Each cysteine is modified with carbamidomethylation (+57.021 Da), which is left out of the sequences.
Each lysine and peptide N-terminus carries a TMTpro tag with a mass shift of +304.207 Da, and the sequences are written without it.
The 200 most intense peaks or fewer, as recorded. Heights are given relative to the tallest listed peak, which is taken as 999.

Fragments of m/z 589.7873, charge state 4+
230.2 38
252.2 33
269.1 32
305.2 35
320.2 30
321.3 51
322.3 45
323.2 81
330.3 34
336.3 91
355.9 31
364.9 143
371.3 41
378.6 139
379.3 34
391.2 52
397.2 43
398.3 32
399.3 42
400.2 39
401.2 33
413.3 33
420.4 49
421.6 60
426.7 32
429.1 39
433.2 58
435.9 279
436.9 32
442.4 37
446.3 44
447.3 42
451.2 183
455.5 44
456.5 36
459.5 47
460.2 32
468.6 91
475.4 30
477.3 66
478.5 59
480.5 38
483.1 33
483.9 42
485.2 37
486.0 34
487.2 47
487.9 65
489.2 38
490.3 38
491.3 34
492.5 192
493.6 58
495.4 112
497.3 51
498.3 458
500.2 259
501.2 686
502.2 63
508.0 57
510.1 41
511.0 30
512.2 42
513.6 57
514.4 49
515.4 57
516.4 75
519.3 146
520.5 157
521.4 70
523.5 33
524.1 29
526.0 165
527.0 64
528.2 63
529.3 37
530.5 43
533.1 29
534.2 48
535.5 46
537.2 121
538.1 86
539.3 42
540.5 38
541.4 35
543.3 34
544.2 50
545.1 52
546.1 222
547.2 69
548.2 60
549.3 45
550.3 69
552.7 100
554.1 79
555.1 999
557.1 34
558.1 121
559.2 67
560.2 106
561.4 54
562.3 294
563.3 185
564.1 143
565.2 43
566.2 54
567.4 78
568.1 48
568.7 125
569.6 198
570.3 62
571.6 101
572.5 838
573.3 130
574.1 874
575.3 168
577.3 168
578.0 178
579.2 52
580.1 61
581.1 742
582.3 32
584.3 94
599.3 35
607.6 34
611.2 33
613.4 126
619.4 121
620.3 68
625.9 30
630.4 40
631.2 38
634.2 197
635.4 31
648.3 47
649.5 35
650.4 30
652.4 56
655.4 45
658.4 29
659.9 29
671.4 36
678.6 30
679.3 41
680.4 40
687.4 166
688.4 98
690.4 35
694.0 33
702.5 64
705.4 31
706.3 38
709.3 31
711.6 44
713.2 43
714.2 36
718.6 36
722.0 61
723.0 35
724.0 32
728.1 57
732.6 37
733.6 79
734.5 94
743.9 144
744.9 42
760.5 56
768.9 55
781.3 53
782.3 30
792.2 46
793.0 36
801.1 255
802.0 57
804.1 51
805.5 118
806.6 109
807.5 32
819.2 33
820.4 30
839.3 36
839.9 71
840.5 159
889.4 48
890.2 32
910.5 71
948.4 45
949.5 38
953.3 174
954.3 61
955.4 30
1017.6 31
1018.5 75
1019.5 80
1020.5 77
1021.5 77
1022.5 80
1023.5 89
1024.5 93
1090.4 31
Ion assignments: 378.6 is b4 2+ | 433.2 is b1 | 435.9 is b5 2+ | 492.5 is b6 2+ | 501.2 is y4-H2O | 519.3 is y4 | 546.1 is y9 2+ | 562.3 is b2 | 574.1 is y15-H2O 3+ | 577.3 is b8 2+ | 613.4 is b14 3+ | 619.4 is b3 | 634.2 is y5 | 687.4 is y12 2+ | 743.9 is y13 2+ | 781.3 is y6 | 782.3 is y6 isotope | 801.1 is y14 2+ | 953.3 is y8 | 954.3 is y8 isotope | 1022.5 is b7-H2O | 1023.5 is b7-NH3 | 1090.4 is y9
Possible identities:
  QEGHNLGLLHGDM(ox)DQSER (confident)
Chemical formula: C90[13C]7H155N29[15N]2O35S
Calculated monoisotopic mass: 2355.1198 Da
Intensity explained: 26%
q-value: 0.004
Protein's organism: Homo sapiens
Neutral mass: 2355.120 Da
Order taken from the database: G7-L8, G11-D12, Q15-R18

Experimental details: Organism: Homo sapiens. Conditions of this sample: strain: HEK293; material: streptavidin pulldown of cell lysate; extract: biotinylated proteins (BASU proximity labelling, streptavidin enrichment); mixed conditions: ZIKV sfRNA-BoxB or control RNA motif, Zika virus or mock infection. The proteins had been digested by trypsin. Fragmentation: CID; instrument: Q Exactive HF. Fragment tolerance: 0.5 m/z.